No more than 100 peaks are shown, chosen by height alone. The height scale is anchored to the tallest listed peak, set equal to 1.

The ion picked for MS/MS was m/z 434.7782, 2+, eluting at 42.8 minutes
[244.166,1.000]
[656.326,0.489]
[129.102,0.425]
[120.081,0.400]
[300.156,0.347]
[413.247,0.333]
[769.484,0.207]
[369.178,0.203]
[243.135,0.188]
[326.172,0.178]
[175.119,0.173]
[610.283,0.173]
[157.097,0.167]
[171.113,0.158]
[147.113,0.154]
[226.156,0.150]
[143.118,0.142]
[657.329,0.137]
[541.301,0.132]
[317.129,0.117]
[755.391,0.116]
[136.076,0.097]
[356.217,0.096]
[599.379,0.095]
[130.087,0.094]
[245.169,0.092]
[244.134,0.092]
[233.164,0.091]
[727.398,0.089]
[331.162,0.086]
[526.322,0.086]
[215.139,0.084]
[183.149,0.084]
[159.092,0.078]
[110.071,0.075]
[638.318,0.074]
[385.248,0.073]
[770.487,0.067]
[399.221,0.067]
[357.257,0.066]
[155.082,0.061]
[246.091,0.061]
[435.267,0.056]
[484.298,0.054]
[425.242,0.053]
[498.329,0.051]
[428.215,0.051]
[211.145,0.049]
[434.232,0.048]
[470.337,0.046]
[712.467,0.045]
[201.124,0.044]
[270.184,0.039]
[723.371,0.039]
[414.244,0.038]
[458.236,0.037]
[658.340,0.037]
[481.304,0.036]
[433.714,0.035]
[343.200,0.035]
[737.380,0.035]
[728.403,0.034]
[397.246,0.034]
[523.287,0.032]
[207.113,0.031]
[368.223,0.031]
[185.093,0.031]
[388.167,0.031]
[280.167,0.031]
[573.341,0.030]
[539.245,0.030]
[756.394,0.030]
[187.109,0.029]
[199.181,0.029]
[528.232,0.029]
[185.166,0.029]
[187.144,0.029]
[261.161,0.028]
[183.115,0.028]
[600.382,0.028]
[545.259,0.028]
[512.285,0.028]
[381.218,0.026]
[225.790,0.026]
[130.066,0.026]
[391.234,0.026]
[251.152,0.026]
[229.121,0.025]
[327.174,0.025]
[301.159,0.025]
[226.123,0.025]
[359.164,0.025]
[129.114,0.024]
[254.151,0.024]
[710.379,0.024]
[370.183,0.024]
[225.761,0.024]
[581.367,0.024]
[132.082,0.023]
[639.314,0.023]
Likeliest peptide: VGLELIPK
Conf.: 0.99
Modifications: none
Theoretical neutral mass: 867.5430 Da
Explained intensity: 37%
Bonds covered: 7 of 7
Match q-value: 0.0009
Order taken from the database: none
Peak identities:
- y1, 147.113
- y2, 244.166
- y3, 357.257
- y4, 470.337
- y5, 599.379
- y6, 712.467
- y7, 769.484
- y7 2+, 385.248
- b2, 157.097
- b3, 270.184
- b4, 399.221
- y1-NH3, 130.087
- y2-H2O, 226.156
- y5-H2O, 581.367
- b4-H2O, 381.218
- a2, 129.102
- internal GLE, 300.156
- internal LEL, 356.217
- y2 iso1, 245.169
- internal GLE iso1, 301.159
- y5 iso1, 600.382
- y7 iso1, 770.487

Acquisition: Digest: trypsin. For these spectra the fragmentation method was HCD.